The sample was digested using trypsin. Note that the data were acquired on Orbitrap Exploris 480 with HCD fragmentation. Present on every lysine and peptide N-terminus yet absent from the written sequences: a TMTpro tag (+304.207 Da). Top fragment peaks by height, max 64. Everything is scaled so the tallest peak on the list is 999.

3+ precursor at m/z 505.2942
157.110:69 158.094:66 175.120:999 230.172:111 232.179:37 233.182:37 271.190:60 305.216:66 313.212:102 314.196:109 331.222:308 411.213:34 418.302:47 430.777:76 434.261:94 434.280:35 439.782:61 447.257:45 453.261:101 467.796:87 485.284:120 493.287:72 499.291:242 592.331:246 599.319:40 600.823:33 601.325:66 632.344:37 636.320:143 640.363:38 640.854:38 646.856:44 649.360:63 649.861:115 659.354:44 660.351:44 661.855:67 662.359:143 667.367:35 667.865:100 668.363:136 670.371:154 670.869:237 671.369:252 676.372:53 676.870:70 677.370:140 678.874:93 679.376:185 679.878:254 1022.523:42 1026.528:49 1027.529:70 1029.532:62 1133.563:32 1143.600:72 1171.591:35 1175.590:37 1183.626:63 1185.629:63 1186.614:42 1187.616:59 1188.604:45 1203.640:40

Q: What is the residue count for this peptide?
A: It has 7 residues.

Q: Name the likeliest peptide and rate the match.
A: ESDKDRR (0.90)

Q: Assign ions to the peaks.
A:
y1-H2O	157.110
y1-NH3	158.094
y1	175.120
cleaved tag	305.216
y2-H2O	313.212
y2-NH3	314.196
y2	331.222
y4-H2O^2+	430.777
b1	434.261
y4^2+	439.782
parent-H2O^3+	499.291
b5^2+	592.331
b3	636.320

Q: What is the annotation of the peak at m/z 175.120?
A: Ion: y1. m/z: 175.120. Corresponds to the last residue (R), charge 1+.

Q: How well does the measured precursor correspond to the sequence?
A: The deviation from the calculated m/z of 505.2908 is +6.7 ppm.

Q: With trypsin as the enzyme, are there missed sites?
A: 2, namely after K4 and R6.